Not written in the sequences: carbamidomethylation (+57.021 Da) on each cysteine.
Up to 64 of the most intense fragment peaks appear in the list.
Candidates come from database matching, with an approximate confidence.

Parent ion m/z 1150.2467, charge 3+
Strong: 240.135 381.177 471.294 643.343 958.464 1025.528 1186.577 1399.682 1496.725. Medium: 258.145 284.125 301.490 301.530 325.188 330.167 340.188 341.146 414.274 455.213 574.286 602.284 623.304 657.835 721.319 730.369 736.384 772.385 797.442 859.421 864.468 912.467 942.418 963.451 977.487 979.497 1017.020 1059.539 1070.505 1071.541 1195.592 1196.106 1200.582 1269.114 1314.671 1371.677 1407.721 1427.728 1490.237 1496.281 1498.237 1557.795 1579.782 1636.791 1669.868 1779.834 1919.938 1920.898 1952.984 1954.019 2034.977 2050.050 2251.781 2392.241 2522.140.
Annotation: 240.14 is EK-H2O internal, 258.15 is EK internal, 284.13 is GEP internal, 325.19 is GPVA internal, 330.17 is b3, 340.19 is PEI internal, 341.15 is PGGE internal, 381.18 is GEPP internal, 414.27 is y4, 455.21 is PEID internal, 471.29 is y5, 602.28 is PEIDF internal, 623.30 is PPADLE internal, 643.34 is y7, 657.84 is y12++, 772.39 is y8, 797.44 is b7, 912.47 is b8, 958.46 is y9, 1017.02 is y19-NH3++, 1025.53 is y19++, 1059.54 is b9, 1071.54 is y10, 1186.58 is y11, 1195.59 is y23++, 1269.11 is y24++, 1314.67 is y12, 1371.68 is a13, 1399.68 is b13, 1496.73 is b14, 1669.87 is y15, 1779.83 is b17, 1952.98 is y18, 2050.05 is y19
Proposed peptide: SIEKPEIDFPGGEPPADLEIKDIWEGDGPVAK (near certain)
Chemical formula: C156H238N36O52; Theoretical neutral mass: 3447.7086 Da; Precursor mass error: +2.8 ppm; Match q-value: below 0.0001; Measured neutral mass: 3447.718 Da; Residues whose order the peaks leave open: S1-E3, K4-I7, P10-E13, P15-D17, L18-I20, G26-D27, P29-K32

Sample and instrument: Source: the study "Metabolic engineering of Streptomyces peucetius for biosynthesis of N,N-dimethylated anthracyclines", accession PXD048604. The analysed material came from Streptomyces peucetius subsp. caesius. The digest was prepared with trypsin. Fragmentation: HCD; instrument: Q Exactive HF.